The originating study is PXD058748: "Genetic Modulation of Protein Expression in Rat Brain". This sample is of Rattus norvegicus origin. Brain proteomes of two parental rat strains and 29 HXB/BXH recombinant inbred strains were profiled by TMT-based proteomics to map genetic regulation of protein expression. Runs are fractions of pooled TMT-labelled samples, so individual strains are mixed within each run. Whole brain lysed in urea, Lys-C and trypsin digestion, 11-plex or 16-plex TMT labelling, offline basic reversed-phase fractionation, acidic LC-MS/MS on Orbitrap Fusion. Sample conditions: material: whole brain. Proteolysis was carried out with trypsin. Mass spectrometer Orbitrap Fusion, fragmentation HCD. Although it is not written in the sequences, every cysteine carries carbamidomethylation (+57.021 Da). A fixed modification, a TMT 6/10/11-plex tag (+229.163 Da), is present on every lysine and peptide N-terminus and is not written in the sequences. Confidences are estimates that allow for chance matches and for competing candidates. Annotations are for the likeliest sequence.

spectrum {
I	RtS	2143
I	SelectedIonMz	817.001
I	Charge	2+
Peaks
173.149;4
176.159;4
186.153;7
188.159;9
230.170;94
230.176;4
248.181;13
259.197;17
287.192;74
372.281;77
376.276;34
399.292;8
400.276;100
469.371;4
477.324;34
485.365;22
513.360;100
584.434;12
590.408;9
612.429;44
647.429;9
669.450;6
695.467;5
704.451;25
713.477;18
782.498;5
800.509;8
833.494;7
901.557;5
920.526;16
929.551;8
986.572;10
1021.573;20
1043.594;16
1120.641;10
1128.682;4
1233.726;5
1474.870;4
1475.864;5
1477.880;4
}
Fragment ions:
* 400.276 = b(2)
* 513.360 = b(3)
* 230.170 = whole tag
* 372.281 = a(2)
* 287.192 = b(1)
* 612.429 = b(4)
* 376.276 = y(1)
* 477.324 = y(2)
* 704.451 = y(5)
* 485.365 = a(3)
* 1021.573 = y(8)
* 713.477 = b(5)
* 259.197 = a(1)
* 920.526 = y(7)
* 1043.594 = b(9)
* 584.434 = a(4)
* 1120.641 = y(9)
* 986.572 = b(8)
* 647.429 = y(4)
* 590.408 = y(3)
* 929.551 = b(7)
* 800.509 = b(6)
* 833.494 = y(6)
* 695.467 = b(5)-H2O
* 782.498 = b(6)-H2O
* 1233.726 = y(10)
* 901.557 = a(7)
Peptide: GILVTSEGGITK
Confidence in the match: 99%
Other contenders: n/a
Modified residues: only the fixed ones
Monoisotopic mass: 1631.9864 Da
Share of listed intensity explained: 91%
Source protein: Enoyl-CoA delta isomerase 2 (Eci2, Q5XIC0)
Species: Rattus norvegicus
Observed mass: 1631.987 Da
Order not fixed by the main ion series: none